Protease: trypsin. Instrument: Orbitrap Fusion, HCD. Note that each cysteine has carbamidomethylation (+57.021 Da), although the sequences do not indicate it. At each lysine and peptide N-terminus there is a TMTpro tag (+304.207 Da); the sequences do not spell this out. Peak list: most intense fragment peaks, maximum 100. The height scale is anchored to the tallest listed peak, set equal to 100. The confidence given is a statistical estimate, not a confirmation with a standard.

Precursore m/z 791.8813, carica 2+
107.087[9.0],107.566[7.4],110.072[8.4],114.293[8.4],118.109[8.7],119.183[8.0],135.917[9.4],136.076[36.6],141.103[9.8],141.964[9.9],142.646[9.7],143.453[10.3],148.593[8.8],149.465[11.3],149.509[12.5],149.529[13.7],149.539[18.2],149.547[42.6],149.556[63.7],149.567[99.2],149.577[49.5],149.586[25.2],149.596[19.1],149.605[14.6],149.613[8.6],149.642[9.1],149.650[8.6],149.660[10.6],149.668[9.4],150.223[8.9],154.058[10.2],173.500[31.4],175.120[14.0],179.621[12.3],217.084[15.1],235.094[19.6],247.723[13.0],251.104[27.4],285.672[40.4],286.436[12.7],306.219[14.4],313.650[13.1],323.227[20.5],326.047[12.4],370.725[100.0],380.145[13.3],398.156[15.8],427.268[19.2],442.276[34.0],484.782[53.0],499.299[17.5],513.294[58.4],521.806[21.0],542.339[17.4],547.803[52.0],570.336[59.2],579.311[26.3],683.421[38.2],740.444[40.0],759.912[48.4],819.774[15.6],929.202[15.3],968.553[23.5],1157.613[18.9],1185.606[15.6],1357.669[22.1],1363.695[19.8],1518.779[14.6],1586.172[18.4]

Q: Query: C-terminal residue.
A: Glutamate, written E.

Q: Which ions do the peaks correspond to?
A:
imm(H): 110.072
imm(Y): 136.076
y2-H2O: 217.084
y2: 235.094
y3-H2O: 380.145
y3: 398.156
b6²⁺: 427.268
b1: 442.276
b7²⁺: 484.782
b2: 499.299
b8²⁺: 513.294
a3: 542.339
b3: 570.336
b4: 683.421
b5: 740.444
b7: 968.553
a9: 1157.613
b9: 1185.606

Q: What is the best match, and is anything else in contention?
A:
1. HGAIGLDGCYSE (confident)

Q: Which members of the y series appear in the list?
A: y2 and y3.

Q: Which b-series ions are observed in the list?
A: b1, b2, b3, b4, b5, b6, b7, b8 and b9.

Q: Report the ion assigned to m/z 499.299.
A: The signal at m/z 499.299 corresponds to b2, namely the first 2 residues (HG), charge 1+.